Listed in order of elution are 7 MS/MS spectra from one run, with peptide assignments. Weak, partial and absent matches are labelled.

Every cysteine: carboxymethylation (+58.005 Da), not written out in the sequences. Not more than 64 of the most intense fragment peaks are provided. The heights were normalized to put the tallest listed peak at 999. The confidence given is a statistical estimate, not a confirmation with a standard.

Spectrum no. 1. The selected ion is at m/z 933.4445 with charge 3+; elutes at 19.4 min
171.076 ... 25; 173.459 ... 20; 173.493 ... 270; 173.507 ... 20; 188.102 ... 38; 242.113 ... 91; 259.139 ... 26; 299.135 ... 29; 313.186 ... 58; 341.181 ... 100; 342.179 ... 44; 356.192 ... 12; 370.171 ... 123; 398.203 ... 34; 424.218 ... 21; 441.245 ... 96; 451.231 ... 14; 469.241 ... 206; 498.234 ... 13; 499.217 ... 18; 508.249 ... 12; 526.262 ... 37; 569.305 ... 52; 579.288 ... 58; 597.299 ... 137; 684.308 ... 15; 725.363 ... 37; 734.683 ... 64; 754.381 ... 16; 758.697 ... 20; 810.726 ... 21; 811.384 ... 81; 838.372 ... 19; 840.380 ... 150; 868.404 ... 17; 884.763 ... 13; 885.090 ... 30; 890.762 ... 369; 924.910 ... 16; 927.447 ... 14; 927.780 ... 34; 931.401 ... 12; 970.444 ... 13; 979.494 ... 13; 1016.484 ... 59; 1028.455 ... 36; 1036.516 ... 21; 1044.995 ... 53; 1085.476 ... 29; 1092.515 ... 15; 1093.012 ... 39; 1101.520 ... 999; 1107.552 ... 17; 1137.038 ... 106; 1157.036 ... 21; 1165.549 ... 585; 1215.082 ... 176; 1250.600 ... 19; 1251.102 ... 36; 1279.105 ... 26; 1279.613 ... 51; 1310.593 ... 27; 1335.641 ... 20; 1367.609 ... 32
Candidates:
1. GAP[Oxidation]GAVGAP[Oxidation]GPAGANGDRGEAGPAGP[Oxidation]AGP[Oxidation]AGPR (25%)
2. GAP[Oxidation]GAVGAP[Oxidation]GPAGANGDRGEAGPAGP[Oxidation]AGPAGP[Oxidation]R (25%)
3. GAP[Oxidation]GAVGAP[Oxidation]GPAGANGDRGEAGPAGPAGP[Oxidation]AGP[Oxidation]R (25%)
Observed mass: 2797.312 Da
Marked peaks, assuming the first: y8 (754.38); y11 (979.49); y12 (1036.52); y13 (1107.55); y16++ (725.36); y18++ (811.38); y19++ (868.40); y23++ (1016.48); y24++ (1045.00); y25++ (1101.52); y26++ (1137.04); y27++ (1165.55); y28++ (1215.08); y29++ (1250.60); y30++ (1279.11); y31++ (1335.64); y31+++ (890.76); b3 (242.11); b4 (299.14); b5 (370.17); b6 (469.24); b7 (526.26); b8 (597.30); y25-H2O++ (1092.52); y25-NH3++ (1093.01); y27-NH3++ (1157.04); b6-H2O (451.23); b7-H2O (508.25); b8-H2O (579.29); a5 (342.18); a6 (441.25); a8 (569.31); prec-H2O+++ (927.45); internal-P[Oxidation]G (171.08); internal-P[Oxidation]GAV (341.18); internal-P[Oxidation]GAVG (398.20); prec-H2O+++ iso1 (927.78); y29++ iso1 (1251.10); y30++ iso1 (1279.61)

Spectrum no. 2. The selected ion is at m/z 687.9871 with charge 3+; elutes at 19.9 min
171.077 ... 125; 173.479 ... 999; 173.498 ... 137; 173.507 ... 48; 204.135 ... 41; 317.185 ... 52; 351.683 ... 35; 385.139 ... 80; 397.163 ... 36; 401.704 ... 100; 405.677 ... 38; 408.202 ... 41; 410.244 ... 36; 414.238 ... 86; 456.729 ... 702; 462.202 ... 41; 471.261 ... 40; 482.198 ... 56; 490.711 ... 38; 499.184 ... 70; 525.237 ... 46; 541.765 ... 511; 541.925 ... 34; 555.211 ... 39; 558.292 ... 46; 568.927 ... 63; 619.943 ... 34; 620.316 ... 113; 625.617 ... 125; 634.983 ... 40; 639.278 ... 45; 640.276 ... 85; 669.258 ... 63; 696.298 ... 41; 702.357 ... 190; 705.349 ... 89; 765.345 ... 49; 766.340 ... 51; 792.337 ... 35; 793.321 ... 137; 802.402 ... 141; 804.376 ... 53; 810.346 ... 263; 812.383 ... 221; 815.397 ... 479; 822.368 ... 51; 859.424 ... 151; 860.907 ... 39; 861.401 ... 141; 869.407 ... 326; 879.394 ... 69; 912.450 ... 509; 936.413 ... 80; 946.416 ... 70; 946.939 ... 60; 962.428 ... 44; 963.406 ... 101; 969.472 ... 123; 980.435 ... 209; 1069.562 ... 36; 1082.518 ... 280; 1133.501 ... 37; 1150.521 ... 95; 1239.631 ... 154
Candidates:
1. GLP[Oxidation]GPP[Oxidation]GSNGNP[Oxidation]GPP[Oxidation]GSSGPP[Oxidation]GK (70%)
Observed mass: 2060.939 Da
Marked peaks: y2 (204.14); y3 (317.19); y4 (414.24); y5 (471.26); y6 (558.29); y9 (815.40); y9++ (408.20); y10 (912.45); y10++ (456.73); y11 (969.47); y12 (1082.52); y12++ (541.77); y19++ (861.40); b13 (1150.52); b13-NH3 (1133.50); internal-P[Oxidation]G (171.08); internal-P[Oxidation]GPP[Oxidation]GS (525.24)

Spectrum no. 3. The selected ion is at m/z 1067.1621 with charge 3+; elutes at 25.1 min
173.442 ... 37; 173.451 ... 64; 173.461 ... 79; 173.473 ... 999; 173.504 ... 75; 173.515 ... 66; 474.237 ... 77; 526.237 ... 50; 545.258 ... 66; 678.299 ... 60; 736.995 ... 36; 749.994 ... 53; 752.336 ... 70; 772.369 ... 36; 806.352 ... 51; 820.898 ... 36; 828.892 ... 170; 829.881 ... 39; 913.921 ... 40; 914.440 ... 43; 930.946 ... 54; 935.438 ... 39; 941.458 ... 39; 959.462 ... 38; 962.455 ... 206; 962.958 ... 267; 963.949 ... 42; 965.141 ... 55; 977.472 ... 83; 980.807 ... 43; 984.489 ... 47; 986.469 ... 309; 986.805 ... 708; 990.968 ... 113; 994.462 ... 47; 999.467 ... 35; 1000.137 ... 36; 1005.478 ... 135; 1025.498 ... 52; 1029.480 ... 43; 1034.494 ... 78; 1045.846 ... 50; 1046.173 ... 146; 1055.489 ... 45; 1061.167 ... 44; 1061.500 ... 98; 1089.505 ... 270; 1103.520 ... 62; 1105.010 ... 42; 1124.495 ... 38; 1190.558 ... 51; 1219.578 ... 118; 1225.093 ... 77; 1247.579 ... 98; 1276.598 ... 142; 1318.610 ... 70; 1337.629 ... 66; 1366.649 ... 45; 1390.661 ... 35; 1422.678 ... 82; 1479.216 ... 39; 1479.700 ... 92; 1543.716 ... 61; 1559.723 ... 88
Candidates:
1. GGAGP[Oxidation]P[Oxidation]GPEGGKGPAGPP[Oxidation]GPP[Oxidation]GAAGTP[Oxidation]GLQGM[Oxidation]P[Oxidation]GER (70%)
Observed mass: 3198.464 Da
Marked peaks: y4 (474.24); y6 (678.30); y7 (806.35); y10 (1089.51); y10++ (545.26); y11 (1190.56); y12 (1247.58); y13 (1318.61); y16 (1559.72); y17++ (828.89); y19++ (913.92); y20++ (962.46); y21++ (990.97); y24++ (1103.52); y29++ (1337.63); y31++ (1422.68); y32++ (1479.22); b7 (526.24); b9 (752.34); b12 (994.46); b15 (1219.58); b16 (1276.60); b19 (1543.72); b19++ (772.37); b20++ (820.90); b23++ (941.46); b25++ (1005.48); prec-H2O+++ (1061.17); prec-NH3+++ (1061.50); y20++ iso1 (962.96)

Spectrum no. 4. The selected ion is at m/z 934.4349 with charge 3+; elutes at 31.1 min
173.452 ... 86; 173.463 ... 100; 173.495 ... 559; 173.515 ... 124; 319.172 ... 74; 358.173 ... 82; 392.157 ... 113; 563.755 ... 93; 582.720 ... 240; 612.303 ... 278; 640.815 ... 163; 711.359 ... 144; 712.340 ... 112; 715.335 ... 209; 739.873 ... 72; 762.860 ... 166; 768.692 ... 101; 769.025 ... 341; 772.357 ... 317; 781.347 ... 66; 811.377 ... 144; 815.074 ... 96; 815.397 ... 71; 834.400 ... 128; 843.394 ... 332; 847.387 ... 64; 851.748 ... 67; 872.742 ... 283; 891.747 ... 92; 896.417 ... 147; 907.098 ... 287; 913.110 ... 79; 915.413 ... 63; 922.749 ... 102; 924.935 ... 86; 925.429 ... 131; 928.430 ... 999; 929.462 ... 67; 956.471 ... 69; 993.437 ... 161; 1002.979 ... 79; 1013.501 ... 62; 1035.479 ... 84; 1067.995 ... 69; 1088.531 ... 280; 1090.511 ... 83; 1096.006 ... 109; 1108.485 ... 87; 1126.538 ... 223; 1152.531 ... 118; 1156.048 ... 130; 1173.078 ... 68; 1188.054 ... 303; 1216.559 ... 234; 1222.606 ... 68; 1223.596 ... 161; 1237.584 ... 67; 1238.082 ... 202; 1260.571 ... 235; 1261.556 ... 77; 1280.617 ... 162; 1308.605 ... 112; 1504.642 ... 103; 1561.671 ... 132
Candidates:
1. QGPSGPSGERGPP[Oxidation]GP[Oxidation]MGPP[Oxidation]GLAGPP[Oxidation]GESGR (60%)
2. QGPSGPSGERGP[Oxidation]P[Oxidation]GPMGPP[Oxidation]GLAGPP[Oxidation]GESGR (5%)
Observed mass: 2800.283 Da
Marked peaks, assuming the first: y3 (319.17); y7 (715.34); y7++ (358.17); y8 (772.36); y9 (843.39); y10 (956.47); y11 (1013.50); y12 (1126.54); y13 (1223.60); y13++ (612.30); y14 (1280.62); y14++ (640.82); y16++ (762.86); y19++ (896.42); y20++ (924.94); y21++ (1002.98); y23++ (1096.01); y25++ (1188.05); y26++ (1216.56); y28++ (1308.61); y28+++ (872.74); y29+++ (891.75); b11-NH3 (993.44); b14-NH3 (1260.57); b16-NH3 (1504.64); b17-NH3 (1561.67); b17-NH3++ (781.35); b23-NH3++ (1035.48); prec-H2O+++ (928.43); y20++ iso1 (925.43)

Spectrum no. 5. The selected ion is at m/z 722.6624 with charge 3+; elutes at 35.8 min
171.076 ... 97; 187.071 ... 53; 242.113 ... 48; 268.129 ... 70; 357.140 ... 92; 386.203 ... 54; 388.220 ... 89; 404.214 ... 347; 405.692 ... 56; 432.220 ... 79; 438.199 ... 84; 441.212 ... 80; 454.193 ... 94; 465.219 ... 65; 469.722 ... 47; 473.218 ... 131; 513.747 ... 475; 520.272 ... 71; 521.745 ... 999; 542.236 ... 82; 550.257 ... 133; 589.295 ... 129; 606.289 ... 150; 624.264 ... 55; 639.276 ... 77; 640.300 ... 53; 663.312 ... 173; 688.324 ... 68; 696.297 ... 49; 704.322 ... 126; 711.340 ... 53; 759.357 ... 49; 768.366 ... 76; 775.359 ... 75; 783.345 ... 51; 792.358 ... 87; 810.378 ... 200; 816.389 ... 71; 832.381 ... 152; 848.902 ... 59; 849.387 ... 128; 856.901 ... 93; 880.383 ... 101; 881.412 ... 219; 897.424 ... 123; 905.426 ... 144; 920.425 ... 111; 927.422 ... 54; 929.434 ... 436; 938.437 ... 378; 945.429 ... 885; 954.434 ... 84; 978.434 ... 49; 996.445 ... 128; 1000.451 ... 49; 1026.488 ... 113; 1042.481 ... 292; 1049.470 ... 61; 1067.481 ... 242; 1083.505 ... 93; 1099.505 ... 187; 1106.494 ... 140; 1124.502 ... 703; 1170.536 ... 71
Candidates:
1. GEP[Oxidation]GPP[Oxidation]GPAGFAGP[Oxidation]P[Oxidation]GADGQP[Oxidation]GAK (70%)
Observed mass: 2164.965 Da
Marked peaks: y4 (388.22); y7 (688.32); y8 (759.36); y9 (816.39); y10 (929.43); y10++ (465.22); y11 (1042.48); y11++ (521.75); y12 (1099.51); y12++ (550.26); y13 (1170.54); y19++ (856.90); y20++ (905.43); b2 (187.07); b4 (357.14); b5 (454.19); b7 (624.26); b9 (792.36); b11 (996.45); b12 (1067.48); b13 (1124.50); b11-H2O (978.43); b12-H2O (1049.47); b13-H2O (1106.49); internal-P[Oxidation]G (171.08); internal-QP[Oxidation] (242.11); internal-P[Oxidation]GP (268.13); internal-P[Oxidation]GPP[Oxidation]G (438.20)

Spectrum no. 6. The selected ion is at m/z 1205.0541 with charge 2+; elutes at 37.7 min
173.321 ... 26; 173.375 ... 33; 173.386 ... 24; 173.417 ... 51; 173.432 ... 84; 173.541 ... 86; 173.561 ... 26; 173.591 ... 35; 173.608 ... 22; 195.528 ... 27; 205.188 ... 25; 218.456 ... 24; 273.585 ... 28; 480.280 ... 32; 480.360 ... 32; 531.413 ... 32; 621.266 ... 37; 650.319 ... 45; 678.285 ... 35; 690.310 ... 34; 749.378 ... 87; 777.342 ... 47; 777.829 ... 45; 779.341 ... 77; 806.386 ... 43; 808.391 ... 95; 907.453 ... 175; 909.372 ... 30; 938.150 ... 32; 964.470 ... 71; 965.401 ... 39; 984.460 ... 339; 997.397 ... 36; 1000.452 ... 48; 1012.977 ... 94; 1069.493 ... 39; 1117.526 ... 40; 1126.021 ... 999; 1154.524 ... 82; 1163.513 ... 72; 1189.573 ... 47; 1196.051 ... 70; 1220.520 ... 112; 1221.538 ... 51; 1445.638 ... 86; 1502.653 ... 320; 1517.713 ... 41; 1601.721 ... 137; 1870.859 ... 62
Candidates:
1. TGP[Oxidation]P[Oxidation]GPP[Oxidation]GVVGPQGPTGETGP[Oxidation]M[Oxidation]GER (75%)
Observed mass: 2408.094 Da
Marked peaks: y5 (621.27); y6 (678.29); y7 (779.34); y9 (965.40); y11 (1163.51); y12 (1220.52); y14 (1445.64); y15 (1502.65); y16 (1601.72); y19 (1870.86); y20++ (984.46); y21++ (1012.98); y22++ (1069.49); y23++ (1126.02); y24++ (1154.52); b9 (808.39); b10 (907.45); b11 (964.47); b13 (1189.57); prec-H2O++ (1196.05)

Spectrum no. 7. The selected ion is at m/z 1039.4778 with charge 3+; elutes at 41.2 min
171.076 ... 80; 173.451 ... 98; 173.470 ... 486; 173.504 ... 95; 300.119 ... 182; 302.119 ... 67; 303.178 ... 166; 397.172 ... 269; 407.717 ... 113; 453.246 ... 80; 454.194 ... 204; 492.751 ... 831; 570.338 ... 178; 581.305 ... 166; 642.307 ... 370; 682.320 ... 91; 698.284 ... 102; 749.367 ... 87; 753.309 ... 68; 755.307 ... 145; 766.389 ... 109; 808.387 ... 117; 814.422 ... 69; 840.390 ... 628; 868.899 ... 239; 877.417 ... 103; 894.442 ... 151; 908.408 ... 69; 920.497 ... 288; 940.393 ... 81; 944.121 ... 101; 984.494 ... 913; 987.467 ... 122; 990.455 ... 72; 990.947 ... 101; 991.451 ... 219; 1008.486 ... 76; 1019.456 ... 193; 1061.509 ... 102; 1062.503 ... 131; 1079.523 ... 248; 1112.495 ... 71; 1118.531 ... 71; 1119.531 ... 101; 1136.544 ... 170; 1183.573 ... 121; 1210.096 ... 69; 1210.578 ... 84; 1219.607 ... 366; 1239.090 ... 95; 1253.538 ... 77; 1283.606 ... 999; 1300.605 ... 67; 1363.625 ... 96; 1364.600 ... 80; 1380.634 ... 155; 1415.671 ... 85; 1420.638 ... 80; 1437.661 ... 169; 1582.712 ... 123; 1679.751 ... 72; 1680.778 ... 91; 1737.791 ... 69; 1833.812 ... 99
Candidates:
1. GPQGLQGQQGGAGPM[Oxidation]GPP[Oxidation]GEP[Oxidation]GEP[Oxidation]GPM[Oxidation]GPIGAR (20%)
2. GPQGLQGQQGGAGP[Oxidation]MGPP[Oxidation]GEP[Oxidation]GEP[Oxidation]GP[Oxidation]MGPIGAR (10%)
3. GPQGLQGQQGGAGPM[Oxidation]GPP[Oxidation]GEP[Oxidation]GEP[Oxidation]GP[Oxidation]MGPIGAR (10%)
Observed mass: 3115.412 Da
Marked peaks, assuming the first: y3 (303.18); y6 (570.34); y8 (814.42); y8++ (407.72); y10 (984.49); y10++ (492.75); y13 (1283.61); y13++ (642.31); y16 (1582.71); y17++ (840.39); y18++ (868.90); y20++ (990.95); y21++ (1019.46); b5 (453.25); b6 (581.31); b8 (766.39); b9 (894.44); b11 (1008.49); b12 (1079.52); b13 (1136.54); b15 (1380.63); b16 (1437.66); b20 (1833.81); y10-CH4SO (920.50); y13-CH4SO (1219.61); y17-CH4SO++ (808.39); b9-NH3 (877.42); b11-NH3 (991.45); b12-H2O (1061.51); b12-NH3 (1062.50); b13-H2O (1118.53); b16-NH3 (1420.64); internal-P[Oxidation]G (171.08); internal-P[Oxidation]GE (300.12); internal-GPM[Oxidation] (302.12); internal-PP[Oxidation]GE (397.17)

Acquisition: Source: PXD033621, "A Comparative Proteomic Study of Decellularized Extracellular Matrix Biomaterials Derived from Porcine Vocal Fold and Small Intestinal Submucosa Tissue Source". The analysed material came from Sus scrofa. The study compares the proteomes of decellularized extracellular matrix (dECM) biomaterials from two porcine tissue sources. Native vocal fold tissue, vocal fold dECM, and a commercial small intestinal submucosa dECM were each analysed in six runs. The sample: material: small intestinal submucosa; treatment: decellularized (commercial). Proteins were cut into peptides with trypsin. Mass spectrometer: Orbitrap Fusion.